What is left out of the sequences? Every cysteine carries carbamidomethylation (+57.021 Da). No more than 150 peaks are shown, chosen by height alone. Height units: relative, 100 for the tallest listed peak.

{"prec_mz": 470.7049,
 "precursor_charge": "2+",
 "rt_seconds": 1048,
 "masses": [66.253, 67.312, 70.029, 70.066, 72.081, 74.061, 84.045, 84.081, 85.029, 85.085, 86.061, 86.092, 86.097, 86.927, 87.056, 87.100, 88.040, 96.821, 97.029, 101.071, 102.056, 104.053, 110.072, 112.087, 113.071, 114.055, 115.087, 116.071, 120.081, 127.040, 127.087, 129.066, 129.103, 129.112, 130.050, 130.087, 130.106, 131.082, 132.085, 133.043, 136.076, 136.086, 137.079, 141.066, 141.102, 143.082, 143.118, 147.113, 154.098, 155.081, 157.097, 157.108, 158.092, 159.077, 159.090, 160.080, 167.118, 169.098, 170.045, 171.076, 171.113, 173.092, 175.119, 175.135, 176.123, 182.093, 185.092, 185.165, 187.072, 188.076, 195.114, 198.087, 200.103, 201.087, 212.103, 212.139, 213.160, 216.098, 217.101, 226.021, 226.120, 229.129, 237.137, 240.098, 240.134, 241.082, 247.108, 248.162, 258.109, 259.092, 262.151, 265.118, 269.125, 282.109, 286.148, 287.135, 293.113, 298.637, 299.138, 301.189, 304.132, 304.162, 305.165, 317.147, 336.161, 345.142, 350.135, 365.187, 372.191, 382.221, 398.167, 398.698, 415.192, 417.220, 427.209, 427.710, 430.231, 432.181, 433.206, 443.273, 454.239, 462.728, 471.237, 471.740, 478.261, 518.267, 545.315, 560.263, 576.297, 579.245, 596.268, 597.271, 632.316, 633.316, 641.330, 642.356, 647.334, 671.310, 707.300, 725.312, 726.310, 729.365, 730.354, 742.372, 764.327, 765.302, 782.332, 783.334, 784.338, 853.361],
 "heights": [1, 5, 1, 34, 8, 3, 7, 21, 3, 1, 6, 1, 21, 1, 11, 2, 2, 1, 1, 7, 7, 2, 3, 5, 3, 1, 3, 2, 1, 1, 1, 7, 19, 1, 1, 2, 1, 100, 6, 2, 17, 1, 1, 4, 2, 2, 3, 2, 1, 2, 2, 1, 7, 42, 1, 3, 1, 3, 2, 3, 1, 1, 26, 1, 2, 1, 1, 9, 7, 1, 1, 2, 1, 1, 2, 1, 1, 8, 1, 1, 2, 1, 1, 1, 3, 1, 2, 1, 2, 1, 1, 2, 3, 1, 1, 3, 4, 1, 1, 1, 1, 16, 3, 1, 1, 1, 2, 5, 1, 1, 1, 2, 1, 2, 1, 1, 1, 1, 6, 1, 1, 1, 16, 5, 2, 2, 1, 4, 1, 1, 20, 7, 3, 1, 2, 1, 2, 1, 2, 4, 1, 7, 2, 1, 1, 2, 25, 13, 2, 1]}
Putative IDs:
1. SAGEYEER - 99%
Monoisotopic mass: 939.3934 Da
Matched intensity: 56%
Cleavages seen: 6 of 7
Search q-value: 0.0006
Organism: Homo sapiens
Fragment matches:
175.119: y1
304.162: y2
433.206: y3
596.268: y4
298.637: y4++
725.312: y5
782.332: y6
159.077: b2
216.098: b3
345.142: b4
157.108: y1-H2O
158.092: y1-NH3
286.148: y2-H2O
287.135: y2-NH3
415.192: y3-H2O
579.245: y4-NH3
707.300: y5-H2O
764.327: y6-H2O
765.302: y6-NH3
141.066: b2-H2O
198.087: b3-H2O
131.082: a2
317.147: a4
101.071: int(AG-CO)
129.066: int(AG)
187.072: int(GE)
240.098: int(AGE-H2O)
241.082: int(EE-H2O)
258.109: int(AGE)
259.092: int(EE)
265.118: int(EY-CO)
293.113: int(EY)
350.135: int(GEY)
84.045: immonium E-H2O
102.056: immonium E
112.087: immonium R-NH3
129.112: immonium R
136.076: immonium Y
132.085: a2 isotope
137.079: immonium Y isotope
160.080: b2 isotope
176.123: y1 isotope
188.076: int(GE) isotope
217.101: b3 isotope
299.138: y4++ isotope
305.165: y2 isotope
597.271: y4 isotope
726.310: y5 isotope
783.334: y6 isotope
784.338: y6 2nd isotope

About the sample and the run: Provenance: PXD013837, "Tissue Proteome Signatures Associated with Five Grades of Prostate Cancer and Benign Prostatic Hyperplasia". The sample is from Homo sapiens. Label-free proteomics profiled prostate tissues from prostate cancer patients across five Gleason-based grades relative to benign prostatic hyperplasia to find proteins that separate low and high grade disease. This deposit contains only the five benign prostatic hyperplasia tissues. Experimental condition: material: prostate tissue; clinical group: benign prostatic hyperplasia. The digest was prepared with trypsin. Mass spectrometer Q Exactive, fragmentation HCD.